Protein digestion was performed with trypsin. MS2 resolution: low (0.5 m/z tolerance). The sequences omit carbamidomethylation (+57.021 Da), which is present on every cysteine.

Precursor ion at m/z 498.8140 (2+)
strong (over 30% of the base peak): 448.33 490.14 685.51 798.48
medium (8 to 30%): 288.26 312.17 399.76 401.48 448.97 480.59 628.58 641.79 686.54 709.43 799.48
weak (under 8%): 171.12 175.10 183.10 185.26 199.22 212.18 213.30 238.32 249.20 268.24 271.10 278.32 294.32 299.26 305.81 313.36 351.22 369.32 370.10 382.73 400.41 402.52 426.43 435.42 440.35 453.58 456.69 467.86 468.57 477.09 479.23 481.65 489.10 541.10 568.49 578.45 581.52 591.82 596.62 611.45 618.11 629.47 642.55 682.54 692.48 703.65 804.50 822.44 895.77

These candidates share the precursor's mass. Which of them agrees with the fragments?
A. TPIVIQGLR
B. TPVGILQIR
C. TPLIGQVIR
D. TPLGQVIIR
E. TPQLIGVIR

The answer is TPLGQVIIR, option D. Tally of matched b and y ions: 11 for A, 12 for B, 11 for C, 15 for D and 10 for E.

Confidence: confident
Marked peaks: 175.10 y1, 288.26 y2, 401.48 y3, 628.58 y5, 685.51 y6, 798.48 y7, 399.76 y7 2+, 895.77 y8, 448.33 y8 2+, 199.22 b2, 312.17 b3, 369.32 b4, 709.43 b7, 822.44 b8, 611.45 y5-NH3, 294.32 b3-H2O, 479.23 b5-H2O, 692.48 b7-NH3, 171.12 a2, 568.49 a6, 490.14 parent-H2O 2+, 402.52 y3 M+1, 629.47 y5 M+1, 686.54 y6 M+1, 799.48 y7 M+1